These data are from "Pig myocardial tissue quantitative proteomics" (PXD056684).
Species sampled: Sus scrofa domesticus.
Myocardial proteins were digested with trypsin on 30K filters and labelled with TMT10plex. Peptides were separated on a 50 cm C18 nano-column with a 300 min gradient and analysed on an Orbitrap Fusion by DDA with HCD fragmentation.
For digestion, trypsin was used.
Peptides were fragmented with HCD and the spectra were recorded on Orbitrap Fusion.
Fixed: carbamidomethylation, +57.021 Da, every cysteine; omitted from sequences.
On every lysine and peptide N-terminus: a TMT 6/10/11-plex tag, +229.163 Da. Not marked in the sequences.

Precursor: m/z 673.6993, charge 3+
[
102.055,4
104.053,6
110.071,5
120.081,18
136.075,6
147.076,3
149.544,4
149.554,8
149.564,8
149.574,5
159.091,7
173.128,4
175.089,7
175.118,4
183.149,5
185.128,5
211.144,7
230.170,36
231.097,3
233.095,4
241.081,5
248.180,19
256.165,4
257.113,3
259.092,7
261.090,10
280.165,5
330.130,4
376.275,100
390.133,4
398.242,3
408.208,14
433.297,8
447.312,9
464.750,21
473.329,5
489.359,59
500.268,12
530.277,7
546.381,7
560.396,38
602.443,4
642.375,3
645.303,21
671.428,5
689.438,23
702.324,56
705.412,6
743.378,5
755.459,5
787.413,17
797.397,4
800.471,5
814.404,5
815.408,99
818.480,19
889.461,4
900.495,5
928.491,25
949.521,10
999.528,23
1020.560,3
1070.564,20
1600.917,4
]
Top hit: GEGGN[Deamidated]GLLAAMEEAIK (99%)
Calculated monoisotopic mass: 2018.0760 Da
Precursor error: +0.0 ppm
Bond coverage: 12 of 15
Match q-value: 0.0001
Precursor neutral mass: 2018.076 Da
Stretches of unproven order: G1-G4
Fragment annotation:
mz,ion
376.275,y(1)
489.359,y(2)
560.396,y(3)
689.438,y(4)
818.480,y(5)
949.521,y(6)
1020.560,y(7)
530.277,b(4)
645.303,b(5)
702.324,b(6)
815.408,b(7)
928.491,b(8)
999.528,b(9)
1070.564,b(10)
671.428,y(4)-H2O
800.471,y(5)-H2O
797.397,b(7)-H2O
787.413,a(7)
900.495,a(8)
185.128,int. LA
231.097,int. EE-CO
233.095,int. ME-CO
241.081,int. EE-H2O
256.165,int. LAA
259.092,int. EE
261.090,int. ME
330.130,int. EEA
390.133,int. MEE
102.055,imm. E
104.053,imm. M
230.170,tag ion